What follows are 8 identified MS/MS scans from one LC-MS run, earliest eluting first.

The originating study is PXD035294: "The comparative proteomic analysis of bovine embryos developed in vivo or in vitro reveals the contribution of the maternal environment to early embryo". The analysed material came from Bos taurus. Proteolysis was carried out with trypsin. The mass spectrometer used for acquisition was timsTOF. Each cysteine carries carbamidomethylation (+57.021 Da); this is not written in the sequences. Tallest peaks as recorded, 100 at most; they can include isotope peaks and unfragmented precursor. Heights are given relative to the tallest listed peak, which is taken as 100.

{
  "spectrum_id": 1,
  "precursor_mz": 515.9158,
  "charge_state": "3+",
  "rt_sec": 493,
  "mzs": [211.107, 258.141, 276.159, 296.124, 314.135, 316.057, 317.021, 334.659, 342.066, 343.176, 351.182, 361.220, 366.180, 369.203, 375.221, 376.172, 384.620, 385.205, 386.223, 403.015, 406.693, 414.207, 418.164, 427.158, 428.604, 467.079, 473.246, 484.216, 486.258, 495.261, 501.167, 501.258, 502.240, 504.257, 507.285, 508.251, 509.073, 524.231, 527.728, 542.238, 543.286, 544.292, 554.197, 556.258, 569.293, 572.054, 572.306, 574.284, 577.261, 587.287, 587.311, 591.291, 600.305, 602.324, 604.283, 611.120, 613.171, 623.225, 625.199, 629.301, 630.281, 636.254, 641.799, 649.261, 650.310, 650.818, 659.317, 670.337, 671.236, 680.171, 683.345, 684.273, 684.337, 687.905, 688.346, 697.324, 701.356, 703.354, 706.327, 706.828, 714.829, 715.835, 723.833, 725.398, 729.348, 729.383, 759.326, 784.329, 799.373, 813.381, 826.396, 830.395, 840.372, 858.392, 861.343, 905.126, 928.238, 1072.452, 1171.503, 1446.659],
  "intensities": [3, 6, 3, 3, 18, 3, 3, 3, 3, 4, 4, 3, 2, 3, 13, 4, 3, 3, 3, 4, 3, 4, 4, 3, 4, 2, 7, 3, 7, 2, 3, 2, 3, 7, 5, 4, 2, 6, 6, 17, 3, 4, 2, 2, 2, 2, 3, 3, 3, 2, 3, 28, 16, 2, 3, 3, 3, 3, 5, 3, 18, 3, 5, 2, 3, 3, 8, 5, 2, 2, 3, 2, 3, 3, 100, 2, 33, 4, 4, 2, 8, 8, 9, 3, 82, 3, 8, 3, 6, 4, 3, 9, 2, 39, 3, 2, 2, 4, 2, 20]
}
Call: VERTGGEEPSEVEK
Confidence: confident, 99%
Also possible: none in contention
Chemical formula: C63H104N18O27
From protein: Paralemmin 3 (PALM3, A0A3Q1LZW1)
Organism: Bos taurus
What each peak is: 211.11 b2-H2O, 258.14 y2-H2O, 276.16 y2, 296.12 int(EPS-H2O), 314.14 int(EPS), 375.22 y3, 486.26 b4, 502.24 y9++, 504.26 y4, 542.24 int(PSEVE), 543.29 b5, 577.26 b11-H2O++, 591.29 y5, 600.31 b6, 650.31 y12-H2O++, 659.32 y12++, 670.34 y6-H2O, 688.35 y6, 701.36 a7, 714.83 y13-H2O++, 723.83 y13++, 729.35 b7, 799.37 y7-H2O, 830.40 a8, 840.37 b8-H2O, 858.39 b8, 1171.50 b11, 1446.66 y13

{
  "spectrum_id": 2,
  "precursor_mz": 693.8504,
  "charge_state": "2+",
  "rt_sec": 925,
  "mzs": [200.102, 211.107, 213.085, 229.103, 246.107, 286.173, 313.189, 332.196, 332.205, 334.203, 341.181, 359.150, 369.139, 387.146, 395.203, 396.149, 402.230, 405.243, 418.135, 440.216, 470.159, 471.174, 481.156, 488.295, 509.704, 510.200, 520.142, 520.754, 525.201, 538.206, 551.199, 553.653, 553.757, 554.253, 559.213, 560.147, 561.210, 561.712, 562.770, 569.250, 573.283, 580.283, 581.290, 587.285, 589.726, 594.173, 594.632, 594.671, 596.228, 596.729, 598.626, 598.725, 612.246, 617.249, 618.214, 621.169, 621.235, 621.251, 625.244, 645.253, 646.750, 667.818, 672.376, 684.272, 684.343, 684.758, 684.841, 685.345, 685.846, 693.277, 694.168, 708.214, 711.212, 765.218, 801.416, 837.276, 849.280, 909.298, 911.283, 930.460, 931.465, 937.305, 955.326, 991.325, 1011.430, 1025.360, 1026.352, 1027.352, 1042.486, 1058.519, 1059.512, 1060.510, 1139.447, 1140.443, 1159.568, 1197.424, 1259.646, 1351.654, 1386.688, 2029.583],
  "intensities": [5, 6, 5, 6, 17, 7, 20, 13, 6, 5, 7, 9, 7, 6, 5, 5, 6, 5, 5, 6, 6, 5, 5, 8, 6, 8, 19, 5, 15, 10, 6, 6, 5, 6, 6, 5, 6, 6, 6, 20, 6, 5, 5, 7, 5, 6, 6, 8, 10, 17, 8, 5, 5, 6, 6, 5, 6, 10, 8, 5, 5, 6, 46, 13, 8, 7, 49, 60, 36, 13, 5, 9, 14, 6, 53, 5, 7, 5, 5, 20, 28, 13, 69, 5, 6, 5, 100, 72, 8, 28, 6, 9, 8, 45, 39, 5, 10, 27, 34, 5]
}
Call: QVTQEEGQQLAR
Confidence: probable, 90%
Also possible: none in contention
Chemical formula: C56H95N19O22
From protein: RAS related 2 (RRAS2, A5PKL2)
Organism: Bos taurus
What each peak is: 211.11 b2-NH3, 369.14 int(QEE-H2O), 387.15 int(QEE), 440.22 b4-NH3, 520.75 y9-H2O++, 569.25 b5-NH3, 580.28 y10++, 672.38 y6, 684.84 precursor-H2O++, 685.35 precursor-H2O++ M+1, 685.85 precursor-H2O++ M+2, 801.42 y7, 930.46 y8, 1011.43 b9-NH3, 1058.52 y9, 1159.57 y10, 1386.69 precursor

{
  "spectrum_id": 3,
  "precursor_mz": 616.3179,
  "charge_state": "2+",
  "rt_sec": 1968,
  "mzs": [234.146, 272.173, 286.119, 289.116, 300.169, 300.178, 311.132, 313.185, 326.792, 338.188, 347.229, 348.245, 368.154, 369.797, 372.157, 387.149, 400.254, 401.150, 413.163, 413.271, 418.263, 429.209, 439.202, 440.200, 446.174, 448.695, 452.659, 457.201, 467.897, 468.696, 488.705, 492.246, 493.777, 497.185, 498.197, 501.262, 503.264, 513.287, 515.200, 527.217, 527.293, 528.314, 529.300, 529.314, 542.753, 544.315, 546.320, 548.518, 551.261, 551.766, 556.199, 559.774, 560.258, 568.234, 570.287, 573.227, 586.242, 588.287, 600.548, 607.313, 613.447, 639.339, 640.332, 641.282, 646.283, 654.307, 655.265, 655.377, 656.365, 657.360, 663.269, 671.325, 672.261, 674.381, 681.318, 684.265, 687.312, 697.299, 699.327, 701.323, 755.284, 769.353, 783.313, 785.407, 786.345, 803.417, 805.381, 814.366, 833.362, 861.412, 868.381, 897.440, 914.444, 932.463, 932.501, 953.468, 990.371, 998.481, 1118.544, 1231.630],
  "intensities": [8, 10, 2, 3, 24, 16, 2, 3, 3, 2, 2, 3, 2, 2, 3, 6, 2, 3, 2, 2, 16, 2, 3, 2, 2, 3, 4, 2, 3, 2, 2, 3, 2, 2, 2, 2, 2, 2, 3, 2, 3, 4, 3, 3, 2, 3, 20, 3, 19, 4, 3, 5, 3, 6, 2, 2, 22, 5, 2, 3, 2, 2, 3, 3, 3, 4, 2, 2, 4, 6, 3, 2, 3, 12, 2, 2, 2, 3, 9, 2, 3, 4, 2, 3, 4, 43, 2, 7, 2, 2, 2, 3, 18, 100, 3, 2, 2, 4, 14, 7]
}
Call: LWEEQQAISK
Confidence: confident, 99%
Also possible: none in contention
Chemical formula: C55H86N14O18
From protein: Glucosidase 2 subunit beta (PRKCSH, Q28034)
Organism: Bos taurus
What each peak is: 234.15 y2, 272.17 a2, 300.17 b2, 313.19 int(QAI), 347.23 y3, 387.15 int(EEQ), 400.25 y4-H2O, 418.26 y4, 429.21 b3, 457.20 int(EQQA), 528.31 y5-H2O, 529.30 y5-NH3, 529.31 y5-H2O M+1, 546.32 y5, 551.26 y9-NH3++, 551.77 y9-NH3++ M+1, 559.77 y9++, 573.23 int(WEEQ), 607.31 precursor-H2O++, 656.37 y6-H2O, 657.36 y6-NH3, 674.38 y6, 785.41 y7-H2O, 803.42 y7, 814.37 b6, 868.38 b7-NH3, 914.44 y8-H2O, 932.46 y8, 998.48 b8, 1118.54 y9, 1231.63 precursor

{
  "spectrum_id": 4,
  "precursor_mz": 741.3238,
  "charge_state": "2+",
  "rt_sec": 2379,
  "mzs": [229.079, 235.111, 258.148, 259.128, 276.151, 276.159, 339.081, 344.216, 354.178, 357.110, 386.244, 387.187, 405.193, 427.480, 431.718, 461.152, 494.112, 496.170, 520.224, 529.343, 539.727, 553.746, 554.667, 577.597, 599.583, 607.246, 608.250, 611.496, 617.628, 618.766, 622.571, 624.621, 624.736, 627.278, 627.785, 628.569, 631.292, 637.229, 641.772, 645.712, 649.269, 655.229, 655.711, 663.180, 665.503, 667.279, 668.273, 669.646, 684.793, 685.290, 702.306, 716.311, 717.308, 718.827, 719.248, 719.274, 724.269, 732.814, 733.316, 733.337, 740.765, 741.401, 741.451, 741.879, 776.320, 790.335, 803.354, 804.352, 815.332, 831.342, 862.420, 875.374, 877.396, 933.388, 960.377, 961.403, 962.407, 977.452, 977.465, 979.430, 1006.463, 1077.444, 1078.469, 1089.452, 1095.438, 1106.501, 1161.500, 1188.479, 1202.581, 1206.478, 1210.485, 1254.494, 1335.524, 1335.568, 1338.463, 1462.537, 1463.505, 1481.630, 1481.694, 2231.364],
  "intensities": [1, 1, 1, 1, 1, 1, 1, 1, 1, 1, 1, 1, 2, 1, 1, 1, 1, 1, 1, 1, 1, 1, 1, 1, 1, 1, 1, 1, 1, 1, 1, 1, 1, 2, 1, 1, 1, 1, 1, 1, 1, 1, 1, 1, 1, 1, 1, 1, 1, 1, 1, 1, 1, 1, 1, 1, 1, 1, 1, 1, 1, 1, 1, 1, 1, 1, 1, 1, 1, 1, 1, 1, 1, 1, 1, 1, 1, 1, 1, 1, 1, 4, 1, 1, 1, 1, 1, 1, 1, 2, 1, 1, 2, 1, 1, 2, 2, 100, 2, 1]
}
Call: (+42.01)-ADFEDRVSDEEK
Confidence: probable, 90%
Also possible: none in contention
Chemical formula: C61H92N16O27
From protein: F-actin-capping protein subunit alpha-1 (CAPZA1, A4FUA8)
Organism: Bos taurus
What each peak is: 229.08 b2, 258.15 y2-H2O, 259.13 y2-NH3, 276.15 y2, 387.19 y3-H2O, 405.19 y3, 431.72 y7++, 520.22 y4, 553.75 y9++, 607.25 y5, 618.77 y10-NH3++, 627.28 y10++, 627.79 y10++ M+1, 668.27 b11++, 684.79 y11++, 685.29 y11++ M+1, 732.81 precursor-NH3++, 733.32 precursor-NH3++ M+1, 776.32 b6, 862.42 y7, 875.37 b7, 977.45 y8, 1077.44 b9, 1089.45 y9-NH3, 1106.50 y9, 1188.48 b10-H2O, 1206.48 b10, 1335.52 b11, 1481.63 precursor

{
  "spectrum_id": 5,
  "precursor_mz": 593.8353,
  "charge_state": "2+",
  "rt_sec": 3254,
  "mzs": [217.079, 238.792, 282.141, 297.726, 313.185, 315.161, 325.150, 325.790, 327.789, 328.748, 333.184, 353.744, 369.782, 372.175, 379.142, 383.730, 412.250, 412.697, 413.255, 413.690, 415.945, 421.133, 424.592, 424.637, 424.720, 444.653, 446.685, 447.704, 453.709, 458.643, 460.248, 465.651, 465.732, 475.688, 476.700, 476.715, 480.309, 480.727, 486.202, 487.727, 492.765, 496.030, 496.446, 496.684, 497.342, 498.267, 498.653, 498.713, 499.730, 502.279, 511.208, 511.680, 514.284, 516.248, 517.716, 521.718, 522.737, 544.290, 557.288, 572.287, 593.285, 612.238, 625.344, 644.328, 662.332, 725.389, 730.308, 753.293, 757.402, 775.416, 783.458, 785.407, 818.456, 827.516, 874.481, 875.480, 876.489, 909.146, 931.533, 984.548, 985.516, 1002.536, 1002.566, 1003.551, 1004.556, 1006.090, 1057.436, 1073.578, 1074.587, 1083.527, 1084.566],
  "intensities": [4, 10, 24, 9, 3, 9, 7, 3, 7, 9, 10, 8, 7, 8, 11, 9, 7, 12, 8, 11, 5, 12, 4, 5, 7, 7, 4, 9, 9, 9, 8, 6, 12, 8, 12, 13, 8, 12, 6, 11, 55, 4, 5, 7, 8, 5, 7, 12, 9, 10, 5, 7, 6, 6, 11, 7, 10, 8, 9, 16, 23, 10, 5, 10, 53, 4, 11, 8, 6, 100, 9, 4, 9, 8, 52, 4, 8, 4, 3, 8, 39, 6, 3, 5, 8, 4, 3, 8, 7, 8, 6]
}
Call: LAQVISELEGK
Confidence: confident, 99%
Also possible: none in contention
Chemical formula: C52H91N13O18
What each peak is: 313.19 b3, 315.16 y3-H2O, 372.18 int(ELE), 412.25 b4, 492.77 y9-H2O++, 557.29 y5-H2O, 644.33 y6-H2O, 662.33 y6, 757.40 y7-H2O, 775.42 y7, 874.48 y8, 875.48 y8 M+1, 985.52 y9-NH3, 1002.54 y9, 1073.58 y10, 1074.59 y10 M+1

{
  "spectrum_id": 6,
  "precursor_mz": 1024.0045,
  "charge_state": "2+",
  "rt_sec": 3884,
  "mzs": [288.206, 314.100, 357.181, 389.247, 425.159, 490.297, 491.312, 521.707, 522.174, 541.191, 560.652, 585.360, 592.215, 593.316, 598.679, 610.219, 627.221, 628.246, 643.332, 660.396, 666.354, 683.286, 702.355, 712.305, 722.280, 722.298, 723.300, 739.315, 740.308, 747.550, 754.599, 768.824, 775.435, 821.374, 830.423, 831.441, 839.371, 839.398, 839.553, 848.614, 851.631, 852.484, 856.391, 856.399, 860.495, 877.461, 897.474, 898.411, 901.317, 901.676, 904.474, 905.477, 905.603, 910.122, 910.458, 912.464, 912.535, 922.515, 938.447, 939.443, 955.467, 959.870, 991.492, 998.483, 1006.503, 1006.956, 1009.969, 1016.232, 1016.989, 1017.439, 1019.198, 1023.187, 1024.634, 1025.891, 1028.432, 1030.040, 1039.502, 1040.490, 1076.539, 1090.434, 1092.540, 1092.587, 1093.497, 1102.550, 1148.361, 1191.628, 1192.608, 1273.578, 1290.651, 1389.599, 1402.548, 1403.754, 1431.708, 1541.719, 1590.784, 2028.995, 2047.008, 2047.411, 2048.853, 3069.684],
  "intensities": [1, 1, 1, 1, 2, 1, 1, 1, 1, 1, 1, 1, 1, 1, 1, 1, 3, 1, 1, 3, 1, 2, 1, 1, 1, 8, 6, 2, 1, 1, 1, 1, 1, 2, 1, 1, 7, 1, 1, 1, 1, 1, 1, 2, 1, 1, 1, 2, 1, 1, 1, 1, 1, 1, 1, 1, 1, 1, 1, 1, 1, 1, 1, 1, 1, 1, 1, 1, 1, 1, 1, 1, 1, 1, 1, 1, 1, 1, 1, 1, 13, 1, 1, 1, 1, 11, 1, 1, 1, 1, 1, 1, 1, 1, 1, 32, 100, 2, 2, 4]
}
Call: QPESDSLVVTSEDGITTIR
Confidence: probable, 90%
Also possible: none in contention
Chemical formula: C85H143N23O35
From protein: Enoyl-CoA delta isomerase 2 (ECI2, A0AAA9TZC7)
Organism: Bos taurus
What each peak is: 389.25 y3, 425.16 b4-NH3, 490.30 y4, 585.36 y5-H2O, 627.22 b6-NH3, 660.40 y6, 739.32 b7-H2O, 740.31 b7-NH3, 775.44 y7, 839.37 b8-NH3, 856.40 b8, 904.47 y8, 938.45 b9-NH3, 955.47 b9, 991.49 y9, 1039.50 b10-NH3, 1092.54 y10, 1191.63 y11, 1403.75 y13, 2047.01 precursor

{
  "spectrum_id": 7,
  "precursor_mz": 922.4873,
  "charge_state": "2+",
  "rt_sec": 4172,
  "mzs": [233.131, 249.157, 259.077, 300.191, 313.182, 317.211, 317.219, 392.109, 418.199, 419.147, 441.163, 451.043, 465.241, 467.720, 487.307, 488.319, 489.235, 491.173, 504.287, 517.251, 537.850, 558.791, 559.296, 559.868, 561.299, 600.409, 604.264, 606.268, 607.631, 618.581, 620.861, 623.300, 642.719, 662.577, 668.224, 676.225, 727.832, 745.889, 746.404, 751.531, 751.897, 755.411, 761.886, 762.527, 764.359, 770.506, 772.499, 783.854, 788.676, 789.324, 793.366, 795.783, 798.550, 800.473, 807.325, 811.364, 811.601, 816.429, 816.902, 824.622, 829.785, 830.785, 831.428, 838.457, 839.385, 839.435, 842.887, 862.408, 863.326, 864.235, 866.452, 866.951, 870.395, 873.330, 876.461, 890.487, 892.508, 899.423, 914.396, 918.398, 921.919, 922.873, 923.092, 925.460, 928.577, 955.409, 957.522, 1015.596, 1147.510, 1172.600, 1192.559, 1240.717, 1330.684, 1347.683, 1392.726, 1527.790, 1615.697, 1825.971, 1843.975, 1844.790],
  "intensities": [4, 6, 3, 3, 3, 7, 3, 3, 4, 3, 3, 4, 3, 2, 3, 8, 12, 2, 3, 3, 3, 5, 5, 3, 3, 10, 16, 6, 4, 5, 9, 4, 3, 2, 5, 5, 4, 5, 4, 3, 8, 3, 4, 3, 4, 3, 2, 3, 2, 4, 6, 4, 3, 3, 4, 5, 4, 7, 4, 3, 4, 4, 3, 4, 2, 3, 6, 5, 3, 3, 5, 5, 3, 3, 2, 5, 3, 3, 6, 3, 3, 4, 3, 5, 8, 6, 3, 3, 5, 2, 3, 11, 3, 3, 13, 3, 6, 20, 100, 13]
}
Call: LVEM(+15.99)DPQSGTGLIGLGIK
Confidence: confident, 99%
Also possible: none in contention
Chemical formula: C80H138N20O27S
From protein: Superkiller complex protein 3 (SKIC3, A0A3Q1M8Y4)
Organism: Bos taurus
What each peak is: 300.19 y3-NH3, 317.22 y3, 489.24 b4, 600.41 y6, 604.26 b5, 620.86 y13++, 751.90 y15++, 770.51 y8, 811.36 b7-H2O, 816.43 y16++, 890.49 precursor-CH4SO++, 928.58 y10, 955.41 b9-H2O, 1015.60 y11, 1240.72 y13, 1527.79 b15, 1843.98 precursor

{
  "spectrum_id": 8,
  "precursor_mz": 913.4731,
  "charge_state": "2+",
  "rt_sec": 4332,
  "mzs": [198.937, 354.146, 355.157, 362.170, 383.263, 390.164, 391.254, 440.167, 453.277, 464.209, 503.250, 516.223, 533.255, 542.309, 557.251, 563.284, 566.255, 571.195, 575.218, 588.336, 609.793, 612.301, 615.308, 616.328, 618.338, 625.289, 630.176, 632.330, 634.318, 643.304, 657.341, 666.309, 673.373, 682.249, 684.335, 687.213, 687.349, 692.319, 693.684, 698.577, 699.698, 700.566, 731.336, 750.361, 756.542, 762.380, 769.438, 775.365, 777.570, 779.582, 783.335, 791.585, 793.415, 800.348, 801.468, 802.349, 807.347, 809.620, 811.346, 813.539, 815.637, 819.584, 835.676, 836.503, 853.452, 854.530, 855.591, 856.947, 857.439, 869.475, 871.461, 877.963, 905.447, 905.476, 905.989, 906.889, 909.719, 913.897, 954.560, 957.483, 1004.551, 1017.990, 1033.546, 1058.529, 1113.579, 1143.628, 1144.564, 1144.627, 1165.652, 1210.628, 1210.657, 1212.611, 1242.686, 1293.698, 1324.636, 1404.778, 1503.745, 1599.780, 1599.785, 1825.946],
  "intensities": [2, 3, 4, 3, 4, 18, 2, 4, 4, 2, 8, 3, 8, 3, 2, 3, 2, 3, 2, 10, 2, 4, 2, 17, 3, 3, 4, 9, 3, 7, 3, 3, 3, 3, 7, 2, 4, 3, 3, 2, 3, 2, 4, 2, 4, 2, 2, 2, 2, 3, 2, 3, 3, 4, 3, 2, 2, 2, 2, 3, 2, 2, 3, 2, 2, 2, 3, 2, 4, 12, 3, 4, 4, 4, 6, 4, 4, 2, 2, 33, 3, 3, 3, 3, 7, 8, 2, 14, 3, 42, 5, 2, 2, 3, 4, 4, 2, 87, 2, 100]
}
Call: LLPEYPGVPLDVQEEK
Confidence: confident, 99%
Also possible: none in contention
Chemical formula: C84H132N18O27
From protein: Dihydrofolate reductase (DHFR, P00376)
Organism: Bos taurus
What each peak is: 390.16 int(PEY), 453.28 b4, 503.25 int(LPEY), 516.22 y4-NH3, 533.26 y4, 588.34 a5, 615.31 y5-NH3, 616.33 b5, 632.33 y5, 643.30 int(PEYPGV), 687.35 y12++, 856.95 y15++, 869.48 b8, 957.48 y8, 1113.58 y10, 1210.63 y11, 1293.70 b12, 1599.79 y14, 1825.95 precursor